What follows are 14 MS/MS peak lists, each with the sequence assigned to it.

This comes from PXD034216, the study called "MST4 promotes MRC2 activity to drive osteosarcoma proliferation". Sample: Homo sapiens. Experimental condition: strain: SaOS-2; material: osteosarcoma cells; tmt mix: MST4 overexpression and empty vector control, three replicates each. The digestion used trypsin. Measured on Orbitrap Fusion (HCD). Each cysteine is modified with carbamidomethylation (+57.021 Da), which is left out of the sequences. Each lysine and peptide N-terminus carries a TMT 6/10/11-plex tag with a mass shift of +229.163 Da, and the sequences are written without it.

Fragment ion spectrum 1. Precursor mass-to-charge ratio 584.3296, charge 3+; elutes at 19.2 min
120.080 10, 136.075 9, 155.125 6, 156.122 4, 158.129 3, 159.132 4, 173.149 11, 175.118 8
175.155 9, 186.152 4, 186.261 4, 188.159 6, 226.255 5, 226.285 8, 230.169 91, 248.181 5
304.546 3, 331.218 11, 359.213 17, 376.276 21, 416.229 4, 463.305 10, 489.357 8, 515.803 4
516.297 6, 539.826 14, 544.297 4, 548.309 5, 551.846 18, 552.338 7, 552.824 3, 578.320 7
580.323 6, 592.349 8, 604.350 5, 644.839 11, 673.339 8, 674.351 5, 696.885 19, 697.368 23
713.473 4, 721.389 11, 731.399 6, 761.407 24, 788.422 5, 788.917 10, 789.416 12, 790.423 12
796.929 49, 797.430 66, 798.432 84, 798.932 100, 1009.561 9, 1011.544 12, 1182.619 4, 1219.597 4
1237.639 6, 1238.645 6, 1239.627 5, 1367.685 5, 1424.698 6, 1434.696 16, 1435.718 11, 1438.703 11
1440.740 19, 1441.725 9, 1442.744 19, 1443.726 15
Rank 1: EGQEKEESK (firm)
Peak assignments:
230.169 whole tag
331.218 a(1)
359.213 b(1)
376.276 y(1)
416.229 b(2)
463.305 y(2)
515.803 b(5)++
516.297 a(3)
539.826 y(5)++
544.297 b(3)
578.320 precursor-H2O+++
580.323 b(6)++
592.349 y(3)
604.350 y(6)++
644.839 b(7)++
673.339 b(4)
696.885 y(8)++
721.389 y(4)

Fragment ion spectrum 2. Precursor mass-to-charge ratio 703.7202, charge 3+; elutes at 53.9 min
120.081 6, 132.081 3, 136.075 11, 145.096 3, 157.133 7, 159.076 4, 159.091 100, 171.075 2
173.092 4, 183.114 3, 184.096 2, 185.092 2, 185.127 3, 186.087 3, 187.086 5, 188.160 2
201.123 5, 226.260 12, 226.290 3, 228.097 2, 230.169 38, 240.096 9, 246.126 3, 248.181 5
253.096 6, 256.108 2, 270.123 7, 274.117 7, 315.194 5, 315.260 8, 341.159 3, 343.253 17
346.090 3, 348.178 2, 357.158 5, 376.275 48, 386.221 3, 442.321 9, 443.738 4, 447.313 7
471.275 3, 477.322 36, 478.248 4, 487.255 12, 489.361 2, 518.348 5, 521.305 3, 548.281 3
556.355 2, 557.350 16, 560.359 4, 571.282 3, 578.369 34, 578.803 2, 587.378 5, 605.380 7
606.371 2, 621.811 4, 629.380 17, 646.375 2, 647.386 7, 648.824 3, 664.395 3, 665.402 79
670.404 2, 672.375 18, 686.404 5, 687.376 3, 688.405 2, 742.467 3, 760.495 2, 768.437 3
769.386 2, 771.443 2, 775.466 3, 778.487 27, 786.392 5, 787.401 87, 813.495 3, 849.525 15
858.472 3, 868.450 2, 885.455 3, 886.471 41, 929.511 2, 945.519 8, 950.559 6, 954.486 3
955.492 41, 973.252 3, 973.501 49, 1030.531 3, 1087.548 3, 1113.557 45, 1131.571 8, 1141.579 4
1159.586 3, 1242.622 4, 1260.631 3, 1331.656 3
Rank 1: IVDDDVSWTAISTTK (firm)
Peak assignments:
145.096 internal TA-CO
157.133 internal AI-CO
159.091 imm. W
173.092 internal TA
183.114 internal IS-H2O
185.127 internal AI
201.123 internal IS
230.169 whole tag
256.108 internal SW-H2O
274.117 internal SW
315.260 a(1)
343.253 b(1)
346.090 internal DDD
376.275 y(1)
442.321 b(2)
477.322 y(2)
557.350 b(3)
560.359 y(3)-H2O
578.369 y(3)
647.386 y(4)-H2O
665.402 y(4)
672.375 b(4)
769.386 b(5)-H2O
778.487 y(5)
787.401 b(5)
849.525 y(6)
858.472 a(6)
886.471 b(6)
955.492 b(7)-H2O
973.501 b(7)
1141.579 b(8)-H2O
1159.586 b(8)
1242.622 b(9)-H2O
1260.631 b(9)
1331.656 b(10)

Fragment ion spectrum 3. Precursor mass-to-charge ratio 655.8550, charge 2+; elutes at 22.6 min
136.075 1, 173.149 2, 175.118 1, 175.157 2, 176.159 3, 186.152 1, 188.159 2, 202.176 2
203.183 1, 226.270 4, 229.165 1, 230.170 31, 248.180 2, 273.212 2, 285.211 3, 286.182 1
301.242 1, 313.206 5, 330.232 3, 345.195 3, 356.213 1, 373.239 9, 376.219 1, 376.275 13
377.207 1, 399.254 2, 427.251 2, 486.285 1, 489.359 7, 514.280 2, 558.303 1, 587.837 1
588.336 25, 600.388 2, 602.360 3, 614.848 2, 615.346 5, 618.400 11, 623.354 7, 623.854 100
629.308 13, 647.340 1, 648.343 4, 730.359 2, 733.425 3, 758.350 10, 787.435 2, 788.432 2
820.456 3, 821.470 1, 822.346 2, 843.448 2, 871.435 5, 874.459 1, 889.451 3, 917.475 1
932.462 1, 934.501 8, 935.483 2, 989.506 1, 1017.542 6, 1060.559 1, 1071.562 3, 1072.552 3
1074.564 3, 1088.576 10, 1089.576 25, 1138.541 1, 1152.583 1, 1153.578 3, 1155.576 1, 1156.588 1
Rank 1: M[Oxidation]NSDEIK (good)
Peak assignments:
230.170 whole tag
376.275 y(1)
377.207 b(1)
427.251 b(2)-CH4SO
489.359 y(2)
514.280 b(3)-CH4SO
600.388 y(3)-H2O
618.400 y(3)
623.854 precursor-CH4SO++
629.308 b(4)-CH4SO
647.340 precursor-NH3++
733.425 y(4)
758.350 b(5)-CH4SO
820.456 y(5)
822.346 b(5)
871.435 b(6)-CH4SO
917.475 y(6)-NH3
934.501 y(6)

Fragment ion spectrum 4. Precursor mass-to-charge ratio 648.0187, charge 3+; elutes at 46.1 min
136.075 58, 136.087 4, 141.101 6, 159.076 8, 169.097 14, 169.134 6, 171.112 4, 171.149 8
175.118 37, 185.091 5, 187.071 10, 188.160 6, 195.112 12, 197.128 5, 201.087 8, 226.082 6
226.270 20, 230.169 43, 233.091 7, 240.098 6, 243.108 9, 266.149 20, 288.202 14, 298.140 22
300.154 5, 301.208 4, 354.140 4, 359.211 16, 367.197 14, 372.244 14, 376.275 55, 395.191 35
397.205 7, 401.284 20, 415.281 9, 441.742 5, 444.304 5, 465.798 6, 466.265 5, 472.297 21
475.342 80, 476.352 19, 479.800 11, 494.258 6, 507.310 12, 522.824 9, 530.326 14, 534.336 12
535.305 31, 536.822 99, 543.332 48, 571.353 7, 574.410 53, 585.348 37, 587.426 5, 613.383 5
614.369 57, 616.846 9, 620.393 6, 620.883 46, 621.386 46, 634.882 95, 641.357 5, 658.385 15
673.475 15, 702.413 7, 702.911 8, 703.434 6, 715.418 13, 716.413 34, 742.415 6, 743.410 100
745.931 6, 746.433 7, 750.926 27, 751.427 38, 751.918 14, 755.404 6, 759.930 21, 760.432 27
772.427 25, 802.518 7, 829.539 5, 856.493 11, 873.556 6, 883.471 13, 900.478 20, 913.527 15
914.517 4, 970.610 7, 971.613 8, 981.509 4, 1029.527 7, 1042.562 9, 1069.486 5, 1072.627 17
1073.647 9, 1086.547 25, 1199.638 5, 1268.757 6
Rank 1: EIAAELGEQNQELIR (firm)
Peak assignments:
175.118 y(1)
230.169 whole tag
288.202 y(2)
300.154 internal ELG
359.211 b(1)
401.284 y(3)
441.742 y(7)-H2O++
444.304 a(2)
472.297 b(2)
530.326 y(4)
543.332 b(3)
614.369 b(4)
641.357 y(5)-NH3
658.385 y(5)
715.418 a(5)
743.410 b(5)
755.404 y(6)-NH3
772.427 y(6)
856.493 b(6)
900.478 y(7)
1029.527 y(8)
1042.562 b(8)
1086.547 y(9)
1199.638 y(10)

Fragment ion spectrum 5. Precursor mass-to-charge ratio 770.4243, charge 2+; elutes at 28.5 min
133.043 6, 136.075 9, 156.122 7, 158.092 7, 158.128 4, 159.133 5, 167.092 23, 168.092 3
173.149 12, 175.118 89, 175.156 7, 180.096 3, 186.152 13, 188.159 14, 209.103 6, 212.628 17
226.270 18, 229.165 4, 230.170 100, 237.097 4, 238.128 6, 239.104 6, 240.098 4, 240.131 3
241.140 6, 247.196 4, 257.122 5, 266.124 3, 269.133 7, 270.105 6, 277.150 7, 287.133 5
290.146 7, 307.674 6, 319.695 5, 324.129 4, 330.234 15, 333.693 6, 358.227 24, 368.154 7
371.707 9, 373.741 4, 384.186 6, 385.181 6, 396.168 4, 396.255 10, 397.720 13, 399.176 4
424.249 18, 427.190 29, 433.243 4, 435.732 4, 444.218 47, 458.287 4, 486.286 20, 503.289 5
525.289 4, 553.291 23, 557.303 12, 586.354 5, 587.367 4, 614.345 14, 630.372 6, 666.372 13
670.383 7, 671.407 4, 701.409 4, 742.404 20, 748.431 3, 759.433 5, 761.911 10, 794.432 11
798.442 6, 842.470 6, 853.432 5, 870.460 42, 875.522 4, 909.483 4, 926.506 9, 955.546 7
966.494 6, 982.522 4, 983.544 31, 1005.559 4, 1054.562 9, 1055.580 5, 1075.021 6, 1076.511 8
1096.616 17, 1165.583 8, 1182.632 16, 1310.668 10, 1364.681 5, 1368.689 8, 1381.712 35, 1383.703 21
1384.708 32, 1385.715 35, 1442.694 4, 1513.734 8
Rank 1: QQQQQLLPGDR (firm)
Peak assignments:
158.092 y(1)-NH3
175.118 y(1)
230.170 whole tag
290.146 y(2)
330.234 a(1)
358.227 b(1)
385.181 internal QQQ
427.190 y(4)-NH3
444.218 y(4)
458.287 a(2)
486.286 b(2)
557.303 y(5)
586.354 a(3)
614.345 b(3)
670.383 y(6)
742.404 b(4)
761.911 precursor-NH3++
798.442 y(7)
842.470 a(5)
853.432 b(5)-NH3
870.460 b(5)
909.483 y(8)-NH3
926.506 y(8)
955.546 a(6)
983.544 b(6)
1054.562 y(9)
1096.616 b(7)
1165.583 y(10)-NH3
1182.632 y(10)

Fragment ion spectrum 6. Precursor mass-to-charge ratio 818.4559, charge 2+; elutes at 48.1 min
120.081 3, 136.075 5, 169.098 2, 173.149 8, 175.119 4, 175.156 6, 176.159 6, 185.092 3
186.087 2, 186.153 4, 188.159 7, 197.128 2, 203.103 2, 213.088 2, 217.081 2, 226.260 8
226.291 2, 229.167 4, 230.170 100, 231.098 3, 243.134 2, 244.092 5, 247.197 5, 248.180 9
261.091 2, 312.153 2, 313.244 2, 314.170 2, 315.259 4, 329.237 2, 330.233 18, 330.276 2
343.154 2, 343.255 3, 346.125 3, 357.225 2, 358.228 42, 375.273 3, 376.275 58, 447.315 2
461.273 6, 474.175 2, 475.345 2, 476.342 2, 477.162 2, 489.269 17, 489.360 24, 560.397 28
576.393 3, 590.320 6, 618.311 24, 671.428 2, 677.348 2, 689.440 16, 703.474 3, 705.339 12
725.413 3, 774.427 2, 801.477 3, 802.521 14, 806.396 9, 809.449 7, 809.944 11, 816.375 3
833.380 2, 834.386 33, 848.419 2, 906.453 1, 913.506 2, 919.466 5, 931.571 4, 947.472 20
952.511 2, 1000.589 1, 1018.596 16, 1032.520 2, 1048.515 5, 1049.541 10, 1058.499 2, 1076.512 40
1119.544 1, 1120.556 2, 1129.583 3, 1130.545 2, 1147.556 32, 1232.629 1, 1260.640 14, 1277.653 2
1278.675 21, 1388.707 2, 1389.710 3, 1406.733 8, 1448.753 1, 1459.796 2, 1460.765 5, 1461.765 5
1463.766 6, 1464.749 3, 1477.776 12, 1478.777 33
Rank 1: QMESELEALK (firm)
Peak assignments:
217.081 internal ES
230.170 whole tag
243.134 internal EL
261.091 internal ME
314.170 internal LEA
330.233 a(1)
346.125 internal ESE
358.228 b(1)
376.275 y(1)
461.273 a(2)
477.162 internal MESE
489.269 b(2)
489.360 y(2)
560.397 y(3)
590.320 a(3)
618.311 b(3)
671.428 y(4)-H2O
677.348 a(4)
689.440 y(4)
705.339 b(4)
802.521 y(5)
806.396 a(5)
809.449 precursor-H2O++
809.944 precursor-NH3++
816.375 b(5)-H2O
834.386 b(5)
931.571 y(6)
947.472 b(6)
1000.589 y(7)-H2O
1018.596 y(7)
1048.515 a(7)
1058.499 b(7)-H2O
1076.512 b(7)
1147.556 b(8)
1260.640 b(9)
1278.675 y(9)

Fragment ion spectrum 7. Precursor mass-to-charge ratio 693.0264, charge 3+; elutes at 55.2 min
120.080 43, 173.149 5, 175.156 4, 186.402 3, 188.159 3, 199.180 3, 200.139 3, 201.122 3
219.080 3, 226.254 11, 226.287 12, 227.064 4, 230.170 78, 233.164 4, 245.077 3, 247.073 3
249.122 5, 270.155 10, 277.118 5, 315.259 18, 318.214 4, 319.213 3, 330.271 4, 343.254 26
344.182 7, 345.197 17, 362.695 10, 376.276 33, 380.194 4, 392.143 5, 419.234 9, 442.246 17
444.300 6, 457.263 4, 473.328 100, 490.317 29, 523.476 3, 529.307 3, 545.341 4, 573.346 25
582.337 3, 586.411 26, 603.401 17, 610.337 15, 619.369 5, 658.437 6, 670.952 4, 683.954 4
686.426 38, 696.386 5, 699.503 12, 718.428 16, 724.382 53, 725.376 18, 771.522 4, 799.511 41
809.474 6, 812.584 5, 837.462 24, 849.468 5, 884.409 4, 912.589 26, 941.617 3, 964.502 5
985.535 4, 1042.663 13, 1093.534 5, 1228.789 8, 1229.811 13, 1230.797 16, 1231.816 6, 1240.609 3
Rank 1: DPPANLFEDMDLNK (firm)
Peak assignments:
120.080 imm. F
230.170 whole tag
345.197 b(1)
376.276 y(1)
380.194 internal PPAN
392.143 internal FED
442.246 b(2)
490.317 y(2)
603.401 y(3)
610.337 b(4)
696.386 a(5)
718.428 y(4)
724.382 b(5)
809.474 a(6)
837.462 b(6)
849.468 y(5)
964.502 y(6)
1093.534 y(7)
1240.609 y(8)

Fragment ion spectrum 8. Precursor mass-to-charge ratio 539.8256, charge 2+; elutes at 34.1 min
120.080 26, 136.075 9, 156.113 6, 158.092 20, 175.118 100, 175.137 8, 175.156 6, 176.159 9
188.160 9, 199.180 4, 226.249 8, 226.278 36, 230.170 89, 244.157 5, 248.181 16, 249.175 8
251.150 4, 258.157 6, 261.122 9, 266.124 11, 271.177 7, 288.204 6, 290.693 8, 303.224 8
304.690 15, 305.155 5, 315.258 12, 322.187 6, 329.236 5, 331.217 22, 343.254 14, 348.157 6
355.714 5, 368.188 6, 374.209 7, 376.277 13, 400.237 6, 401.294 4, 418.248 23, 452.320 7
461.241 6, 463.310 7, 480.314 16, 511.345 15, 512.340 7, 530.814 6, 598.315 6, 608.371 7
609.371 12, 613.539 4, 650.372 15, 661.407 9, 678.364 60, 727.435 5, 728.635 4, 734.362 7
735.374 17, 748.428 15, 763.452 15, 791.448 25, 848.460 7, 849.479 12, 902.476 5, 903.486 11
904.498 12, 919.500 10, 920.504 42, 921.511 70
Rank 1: TSPYILR (good)
Peak assignments:
136.075 imm. Y
158.092 y(1)-NH3
175.118 y(1)
230.170 whole tag
271.177 y(2)-NH3
288.204 y(2)
303.224 a(1)
331.217 b(1)
348.157 internal SPY
374.209 internal PYI
400.237 b(2)-H2O
418.248 b(2)
461.241 internal SPYI
530.814 precursor-H2O++
650.372 a(4)
661.407 y(5)
678.364 b(4)
748.428 y(6)
763.452 a(5)
791.448 b(5)

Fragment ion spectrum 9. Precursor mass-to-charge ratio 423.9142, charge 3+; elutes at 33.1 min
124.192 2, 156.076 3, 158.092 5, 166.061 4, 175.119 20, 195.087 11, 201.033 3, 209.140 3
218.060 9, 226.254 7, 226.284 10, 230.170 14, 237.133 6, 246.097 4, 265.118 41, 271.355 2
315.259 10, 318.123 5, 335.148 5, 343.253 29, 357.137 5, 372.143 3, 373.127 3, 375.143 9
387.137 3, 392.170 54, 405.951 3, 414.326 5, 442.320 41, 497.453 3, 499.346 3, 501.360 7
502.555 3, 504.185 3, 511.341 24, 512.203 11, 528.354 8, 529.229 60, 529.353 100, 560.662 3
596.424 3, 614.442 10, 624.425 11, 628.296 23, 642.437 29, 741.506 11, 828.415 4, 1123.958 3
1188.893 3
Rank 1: LVSIVHGCR (firm)
Peak assignments:
158.092 y(1)-NH3
175.119 y(1)
195.087 internal HG
209.140 internal VH-CO
218.060 internal GC
230.170 whole tag
237.133 internal VH
265.118 y(4)++
315.259 a(1)
318.123 y(2)-NH3
335.148 y(2)
343.253 b(1)
375.143 y(3)-NH3
392.170 y(3)
414.326 a(2)
442.320 b(2)
501.360 a(3)
511.341 b(3)-H2O
512.203 y(4)-NH3
529.229 y(4)
529.353 b(3)
614.442 a(4)
624.425 b(4)-H2O
628.296 y(5)
642.437 b(4)
741.506 b(5)
828.415 y(7)

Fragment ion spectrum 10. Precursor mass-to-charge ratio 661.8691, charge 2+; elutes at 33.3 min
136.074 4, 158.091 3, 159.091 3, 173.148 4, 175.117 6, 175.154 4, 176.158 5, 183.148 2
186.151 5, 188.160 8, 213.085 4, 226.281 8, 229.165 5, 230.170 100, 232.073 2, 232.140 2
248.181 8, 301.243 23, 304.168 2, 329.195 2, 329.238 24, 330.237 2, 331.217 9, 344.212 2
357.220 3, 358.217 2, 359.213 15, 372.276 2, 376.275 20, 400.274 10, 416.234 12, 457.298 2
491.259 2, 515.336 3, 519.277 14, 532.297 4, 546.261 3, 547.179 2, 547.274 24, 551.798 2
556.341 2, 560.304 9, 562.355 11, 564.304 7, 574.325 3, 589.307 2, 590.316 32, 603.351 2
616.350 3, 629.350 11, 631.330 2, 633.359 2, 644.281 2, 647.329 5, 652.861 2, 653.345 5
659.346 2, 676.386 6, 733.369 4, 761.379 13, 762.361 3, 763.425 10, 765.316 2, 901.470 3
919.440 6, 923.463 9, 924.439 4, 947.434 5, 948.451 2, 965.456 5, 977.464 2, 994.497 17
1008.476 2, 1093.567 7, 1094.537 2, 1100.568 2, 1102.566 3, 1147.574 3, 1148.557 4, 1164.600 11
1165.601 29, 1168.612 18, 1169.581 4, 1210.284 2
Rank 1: VACSNWK (firm)
Peak assignments:
159.091 imm. W
230.170 whole tag
301.243 a(1)
329.238 b(1)
372.276 a(2)
376.275 y(1)
400.274 b(2)
560.304 b(3)
562.355 y(2)
647.329 b(4)
652.861 precursor-H2O++
653.345 precursor-NH3++
761.379 b(5)
763.425 y(4)
923.463 y(5)
977.464 y(6)-NH3
994.497 y(6)

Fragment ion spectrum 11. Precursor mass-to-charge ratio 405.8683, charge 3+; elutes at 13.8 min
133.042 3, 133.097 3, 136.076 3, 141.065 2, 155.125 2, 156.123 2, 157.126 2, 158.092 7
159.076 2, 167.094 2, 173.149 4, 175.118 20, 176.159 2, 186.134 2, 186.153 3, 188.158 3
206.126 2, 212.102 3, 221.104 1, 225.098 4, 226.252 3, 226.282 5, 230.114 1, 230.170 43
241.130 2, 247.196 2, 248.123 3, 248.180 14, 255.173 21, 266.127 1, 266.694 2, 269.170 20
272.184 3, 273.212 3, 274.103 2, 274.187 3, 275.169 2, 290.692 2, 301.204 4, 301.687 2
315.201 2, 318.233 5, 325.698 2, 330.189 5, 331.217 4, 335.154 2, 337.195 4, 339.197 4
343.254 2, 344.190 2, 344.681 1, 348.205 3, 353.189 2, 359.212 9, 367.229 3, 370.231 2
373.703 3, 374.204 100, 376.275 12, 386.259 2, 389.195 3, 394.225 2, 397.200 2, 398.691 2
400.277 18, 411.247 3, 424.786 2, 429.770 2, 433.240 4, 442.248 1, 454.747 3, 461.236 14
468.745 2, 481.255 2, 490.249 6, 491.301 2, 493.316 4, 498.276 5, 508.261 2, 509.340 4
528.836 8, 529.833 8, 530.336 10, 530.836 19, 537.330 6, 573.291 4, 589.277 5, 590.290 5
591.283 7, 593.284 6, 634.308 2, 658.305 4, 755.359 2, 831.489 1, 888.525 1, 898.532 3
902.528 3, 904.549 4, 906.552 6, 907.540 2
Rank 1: ACPCSHVR (good)
Peak assignments:
133.042 imm. C(cam)
158.092 y(1)-NH3
175.118 y(1)
206.126 y(3)++
230.170 whole tag
241.130 y(4)-NH3++
273.212 a(1)
274.187 y(2)
301.204 b(1)
411.247 y(3)
433.240 a(2)
461.236 b(2)
481.255 y(4)-NH3
498.276 y(4)
658.305 y(5)
755.359 y(6)

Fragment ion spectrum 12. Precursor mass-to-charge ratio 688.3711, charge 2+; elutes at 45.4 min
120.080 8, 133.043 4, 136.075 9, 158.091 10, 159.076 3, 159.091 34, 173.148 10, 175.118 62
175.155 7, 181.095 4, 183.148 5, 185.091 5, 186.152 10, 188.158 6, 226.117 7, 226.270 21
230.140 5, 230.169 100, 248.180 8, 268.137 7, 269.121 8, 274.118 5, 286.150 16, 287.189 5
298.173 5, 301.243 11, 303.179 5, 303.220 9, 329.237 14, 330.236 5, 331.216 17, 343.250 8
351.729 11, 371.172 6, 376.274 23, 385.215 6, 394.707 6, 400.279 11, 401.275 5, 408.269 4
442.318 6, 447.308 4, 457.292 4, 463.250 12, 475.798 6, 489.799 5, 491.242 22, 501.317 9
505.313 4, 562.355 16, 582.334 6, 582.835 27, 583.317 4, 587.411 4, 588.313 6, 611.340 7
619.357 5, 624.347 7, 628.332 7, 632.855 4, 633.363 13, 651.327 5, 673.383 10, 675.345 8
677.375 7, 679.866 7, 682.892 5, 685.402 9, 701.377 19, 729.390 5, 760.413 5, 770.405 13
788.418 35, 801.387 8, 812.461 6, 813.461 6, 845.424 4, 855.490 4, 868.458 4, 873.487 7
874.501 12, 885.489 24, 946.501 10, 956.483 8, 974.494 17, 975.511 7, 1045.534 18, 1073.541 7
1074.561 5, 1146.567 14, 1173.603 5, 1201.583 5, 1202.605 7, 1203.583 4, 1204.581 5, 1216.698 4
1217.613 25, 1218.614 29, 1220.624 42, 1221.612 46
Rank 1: TCPLSWVQR (firm)
Peak assignments:
133.043 imm. C(cam)
158.091 y(1)-NH3
159.091 imm. W
175.118 y(1)
230.169 whole tag
286.150 y(2)-NH3
298.173 internal PLS
303.179 y(2)
303.220 a(1)
331.216 b(1)
371.172 internal CPL
385.215 y(3)-NH3
463.250 a(2)
491.242 b(2)
588.313 b(3)
675.345 y(5)
679.866 precursor-NH3++
701.377 b(4)
770.405 b(5)-H2O
788.418 b(5)
868.458 y(7)-NH3
885.489 y(7)
946.501 a(6)
956.483 b(6)-H2O
974.494 b(6)
1045.534 y(8)

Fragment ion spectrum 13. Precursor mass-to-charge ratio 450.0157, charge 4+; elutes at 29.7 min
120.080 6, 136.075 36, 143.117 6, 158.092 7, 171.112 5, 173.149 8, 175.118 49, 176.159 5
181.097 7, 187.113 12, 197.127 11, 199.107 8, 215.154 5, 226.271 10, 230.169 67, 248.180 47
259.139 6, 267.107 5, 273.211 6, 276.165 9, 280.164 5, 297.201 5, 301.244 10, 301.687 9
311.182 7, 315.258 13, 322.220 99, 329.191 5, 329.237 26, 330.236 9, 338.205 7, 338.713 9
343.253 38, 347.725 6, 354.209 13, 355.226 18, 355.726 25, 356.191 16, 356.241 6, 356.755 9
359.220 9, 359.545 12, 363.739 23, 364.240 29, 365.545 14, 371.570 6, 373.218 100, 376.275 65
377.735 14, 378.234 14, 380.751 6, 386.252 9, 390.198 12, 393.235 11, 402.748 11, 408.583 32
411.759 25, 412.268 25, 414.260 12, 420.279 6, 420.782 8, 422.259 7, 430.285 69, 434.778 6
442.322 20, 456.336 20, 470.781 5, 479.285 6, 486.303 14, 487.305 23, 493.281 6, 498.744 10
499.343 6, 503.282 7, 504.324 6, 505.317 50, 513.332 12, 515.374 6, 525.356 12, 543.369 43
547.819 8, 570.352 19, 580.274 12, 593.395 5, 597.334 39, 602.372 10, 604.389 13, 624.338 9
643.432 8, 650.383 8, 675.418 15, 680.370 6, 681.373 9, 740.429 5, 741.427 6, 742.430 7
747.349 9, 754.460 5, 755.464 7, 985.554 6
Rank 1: LLHTQYHAVEK (firm)
Peak assignments:
136.075 imm. Y
230.169 whole tag
297.201 b(3)++
315.258 a(1)
343.253 b(1)
347.725 b(4)++
376.275 y(1)
402.748 b(5)-H2O++
411.759 b(5)++
456.336 b(2)
487.305 y(2)-H2O
493.281 b(6)++
505.317 y(2)
593.395 b(3)
597.334 b(8)++
604.389 y(3)
675.418 y(4)
985.554 b(6)

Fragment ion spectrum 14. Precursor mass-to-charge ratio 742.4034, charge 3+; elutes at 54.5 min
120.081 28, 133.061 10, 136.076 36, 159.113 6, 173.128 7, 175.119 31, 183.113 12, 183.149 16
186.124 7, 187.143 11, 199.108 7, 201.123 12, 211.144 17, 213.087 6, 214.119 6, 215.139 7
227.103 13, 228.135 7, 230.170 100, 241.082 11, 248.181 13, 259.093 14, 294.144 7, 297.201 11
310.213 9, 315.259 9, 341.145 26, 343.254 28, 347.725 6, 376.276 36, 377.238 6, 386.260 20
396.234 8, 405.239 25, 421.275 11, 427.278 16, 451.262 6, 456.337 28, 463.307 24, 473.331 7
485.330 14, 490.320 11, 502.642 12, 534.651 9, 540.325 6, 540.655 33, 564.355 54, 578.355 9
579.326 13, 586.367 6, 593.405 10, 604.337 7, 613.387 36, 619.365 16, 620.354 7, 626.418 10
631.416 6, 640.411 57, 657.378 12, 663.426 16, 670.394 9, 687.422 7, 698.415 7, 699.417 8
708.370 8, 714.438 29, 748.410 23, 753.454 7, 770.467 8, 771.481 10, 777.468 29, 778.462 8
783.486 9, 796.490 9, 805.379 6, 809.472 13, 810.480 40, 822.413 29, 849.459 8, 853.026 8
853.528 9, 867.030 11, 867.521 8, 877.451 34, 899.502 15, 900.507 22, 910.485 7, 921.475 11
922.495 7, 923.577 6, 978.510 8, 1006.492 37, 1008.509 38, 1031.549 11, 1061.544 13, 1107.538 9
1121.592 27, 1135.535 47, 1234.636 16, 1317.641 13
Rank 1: FLEEEEEVTINVTSK (firm)
Peak assignments:
120.081 imm. F
230.170 whole tag
376.276 y(1)
377.238 b(1)
463.307 y(2)
490.320 b(2)
564.355 y(3)
619.365 b(3)
663.426 y(4)
748.410 b(4)
777.468 y(5)
849.459 a(5)
877.451 b(5)
1006.492 b(6)
1107.538 a(7)
1135.535 b(7)
1317.641 b(9)-H2O